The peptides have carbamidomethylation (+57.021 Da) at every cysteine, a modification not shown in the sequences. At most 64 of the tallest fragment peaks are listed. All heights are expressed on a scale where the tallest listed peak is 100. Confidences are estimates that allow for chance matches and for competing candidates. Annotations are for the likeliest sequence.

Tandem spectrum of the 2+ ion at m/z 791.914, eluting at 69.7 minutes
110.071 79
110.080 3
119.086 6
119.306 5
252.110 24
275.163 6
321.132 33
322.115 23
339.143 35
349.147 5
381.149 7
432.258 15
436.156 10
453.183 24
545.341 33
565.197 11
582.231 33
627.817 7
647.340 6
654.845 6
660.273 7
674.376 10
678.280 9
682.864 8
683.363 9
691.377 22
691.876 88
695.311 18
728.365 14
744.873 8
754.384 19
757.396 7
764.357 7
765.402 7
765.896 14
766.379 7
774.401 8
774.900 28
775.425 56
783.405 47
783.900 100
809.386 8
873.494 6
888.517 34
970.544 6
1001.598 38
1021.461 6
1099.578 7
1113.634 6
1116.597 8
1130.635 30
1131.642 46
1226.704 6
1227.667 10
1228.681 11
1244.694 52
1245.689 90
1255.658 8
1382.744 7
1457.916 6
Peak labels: 432.258 (y3 +REK) | 545.341 (y4 +I) | 674.376 (y5 +E) | 775.425 (y6 +T) | 888.517 (y7 +L) | 1001.598 (y8 +L) | 1130.635 (y9 +E) | 1244.694 (y10 +N) | 691.377 (y11²⁺ +H) | 339.143 (b3 +SNH) | 453.183 (b4 +N) | 582.231 (b5 +E) | 695.311 (b6 +L) | 1113.634 (y9-NH3) | 1227.667 (y10-NH3) | 682.864 (y11-NH3²⁺) | 321.132 (b3-H2O) | 322.115 (b3-NH3) | 436.156 (b4-NH3) | 565.197 (b5-NH3) | 678.280 (b6-NH3) | 1021.461 (b9-NH3) | 783.405 (prec-NH3²⁺) | 252.110 (int NH) | 381.149 (int HNE) | 110.071 (imm H) | 683.363 (y11-NH3²⁺ isotope)
Possible sequences:
1) SNHNELLTEIREK: near certain, 99%
Mods: none; Chemical formula: C66H111N21O24; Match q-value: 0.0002; Precursor neutral mass: 1581.813 Da; Order not shown by the fragments: S1-N2, R11-K13

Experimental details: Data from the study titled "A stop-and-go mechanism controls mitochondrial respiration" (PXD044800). The sample material stems from Saccharomyces cerevisiae. Experimental condition: material: mitochondria. Digested with trypsin. MS instrument: Orbitrap Exploris 480.